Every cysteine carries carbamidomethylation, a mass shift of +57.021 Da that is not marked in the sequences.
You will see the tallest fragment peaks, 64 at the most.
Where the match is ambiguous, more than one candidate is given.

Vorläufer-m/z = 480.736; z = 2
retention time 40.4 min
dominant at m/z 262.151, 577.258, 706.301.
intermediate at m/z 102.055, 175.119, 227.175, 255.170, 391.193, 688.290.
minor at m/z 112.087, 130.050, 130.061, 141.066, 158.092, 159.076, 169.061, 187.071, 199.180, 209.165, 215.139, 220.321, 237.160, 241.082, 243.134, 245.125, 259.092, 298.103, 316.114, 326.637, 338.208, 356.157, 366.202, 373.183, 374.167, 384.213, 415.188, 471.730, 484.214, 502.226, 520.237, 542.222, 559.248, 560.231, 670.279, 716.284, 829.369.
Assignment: (fo)-LLEGEESR
Confidence in the match: 80%
Precursor neutral mass: 959.457 Da
Fragment matches: 102.055 -> E immonium; 112.087 -> R-NH3 immonium; 158.092 -> y1-NH3; 159.076 -> internal EG-CO; 169.061 -> internal EG-H2O; 175.119 -> y1; 187.071 -> internal EG; 215.139 -> internal LE-CO; 227.175 -> a2; 237.160 -> b2-H2O; 241.082 -> internal EE-H2O; 243.134 -> internal LE; 245.125 -> y2-NH3; 255.170 -> b2; 259.092 -> internal EE; 262.151 -> y2; 298.103 -> internal EGE-H2O; 316.114 -> internal EGE; 366.202 -> b3-H2O; 373.183 -> y3-H2O; 374.167 -> y3-NH3; 384.213 -> b3; 391.193 -> y3; 471.730 -> precursor-H2O^2+; 502.226 -> y4-H2O; 520.237 -> y4; 559.248 -> y5-H2O; 560.231 -> y5-NH3; 577.258 -> y5; 688.290 -> y6-H2O; 706.301 -> y6

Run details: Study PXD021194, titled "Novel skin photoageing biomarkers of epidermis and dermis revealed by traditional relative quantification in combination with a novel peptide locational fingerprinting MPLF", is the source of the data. Sample origin: Homo sapiens. Experimental condition: material: skin epidermis. Digestion enzyme: trypsin. Precursors were fragmented using HCD; instrument: Q Exactive.